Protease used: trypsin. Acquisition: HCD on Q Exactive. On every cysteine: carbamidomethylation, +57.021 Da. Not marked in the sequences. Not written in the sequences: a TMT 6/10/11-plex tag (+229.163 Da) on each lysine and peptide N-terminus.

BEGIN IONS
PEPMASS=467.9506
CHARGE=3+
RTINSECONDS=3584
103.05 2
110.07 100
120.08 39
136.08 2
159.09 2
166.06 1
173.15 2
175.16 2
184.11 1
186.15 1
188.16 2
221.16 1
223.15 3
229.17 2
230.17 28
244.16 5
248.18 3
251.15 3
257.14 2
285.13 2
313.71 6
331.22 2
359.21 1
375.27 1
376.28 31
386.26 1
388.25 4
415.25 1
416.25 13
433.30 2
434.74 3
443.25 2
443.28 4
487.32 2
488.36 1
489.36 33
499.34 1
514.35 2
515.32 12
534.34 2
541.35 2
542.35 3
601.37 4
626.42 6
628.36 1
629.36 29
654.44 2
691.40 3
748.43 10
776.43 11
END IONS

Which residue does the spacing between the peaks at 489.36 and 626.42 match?
gap=137.06; residue=histidine (H); residue mass=137.06

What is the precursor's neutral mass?
A neutral mass of 1400.830 Da follows from (m/z − 1.00728) × 3.

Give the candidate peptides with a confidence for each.
1. WVNFHLK - near certain

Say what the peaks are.
376.28: y1
489.36: y2
626.42: y3
313.71: y3++
416.25: b1
515.32: b2
629.36: b3
776.43: b4
388.25: a1
487.32: a2
601.37: a3
748.43: a4
223.15: HL-CO internal
251.15: HL internal
257.14: FH-CO internal
285.13: FH internal
110.07: immonium H
120.08: immonium F
159.09: immonium W
230.17: intact tag

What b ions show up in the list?
b1, b2, b3 and b4.